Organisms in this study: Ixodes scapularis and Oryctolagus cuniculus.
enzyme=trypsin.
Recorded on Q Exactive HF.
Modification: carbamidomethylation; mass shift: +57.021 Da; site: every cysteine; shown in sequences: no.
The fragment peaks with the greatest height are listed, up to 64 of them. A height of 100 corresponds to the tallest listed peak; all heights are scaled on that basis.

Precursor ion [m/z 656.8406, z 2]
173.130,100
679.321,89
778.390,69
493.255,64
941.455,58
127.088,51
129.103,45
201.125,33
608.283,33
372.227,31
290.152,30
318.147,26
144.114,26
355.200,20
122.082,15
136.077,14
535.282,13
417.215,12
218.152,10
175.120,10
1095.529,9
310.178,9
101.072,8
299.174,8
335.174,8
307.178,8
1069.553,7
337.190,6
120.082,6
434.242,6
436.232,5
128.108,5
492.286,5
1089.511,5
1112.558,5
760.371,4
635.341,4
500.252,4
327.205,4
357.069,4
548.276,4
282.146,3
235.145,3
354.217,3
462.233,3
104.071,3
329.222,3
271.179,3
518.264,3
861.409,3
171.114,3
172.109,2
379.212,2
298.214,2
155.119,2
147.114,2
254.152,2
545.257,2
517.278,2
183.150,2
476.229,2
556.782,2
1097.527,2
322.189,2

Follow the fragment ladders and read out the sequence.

The precursor m/z of 656.8406 at charge 2+ translates to a neutral mass of 1311.667 Da.

y ions read from the C-terminal end; the starting point is water plus a proton (19.018):
y1 175.120: +156.102 = R
y2 322.189: +147.069 = F
y3 379.212: +57.023 = G
y4 436.232: +57.020 = G
y5 493.255: +57.023 = G
y6 608.283: +115.028 = D
y7 679.321: +71.038 = A
y8 778.390: +99.069 = V
y9 941.455: +163.065 = Y
y10 1112.558: +171.103 = K(+43.01)
The last y ion falls 200.12 short of MH+, which corresponds to a gap, perhaps L/I + S, or T + V

Beginning at a proton (1.007), read the b ions from the N-terminus:
b2 201.125: +200.118 = a gap, perhaps L/I + S, or T + V
b3 372.227: +171.102 = K(+43.01)

So far the sequence reads {200.118}K[+43.0058]YVADGGGFR, with masses in place of the unread parts.

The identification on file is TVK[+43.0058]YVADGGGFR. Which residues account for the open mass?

- TV: calculated 200.116, observed 200.118
Total: 1311.657 Da calculated, 1311.667 Da from the precursor.

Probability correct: 0.90
Peak annotations: y1 at 175.120, y2 at 322.189, y3 at 379.212, y4 at 436.232, y5 at 493.255, y6 at 608.283, y7 at 679.321, y8 at 778.390, y9 at 941.455, y10 at 1112.558, y10++ at 556.782, b2 at 201.125, b3 at 372.227, y5-NH3 at 476.229, y10-NH3 at 1095.529, b3-H2O at 354.217, b3-NH3 at 355.200, b4-H2O at 517.278, b4-NH3 at 518.264, a2 at 173.130, internal VA at 171.114, internal VK[+43.0058] at 271.179, internal K[+43.0058]Y-CO at 307.178, internal K[+43.0058]Y at 335.174, internal VK[+43.0058]Y at 434.242, imm(F) at 120.082, imm(Y) at 136.077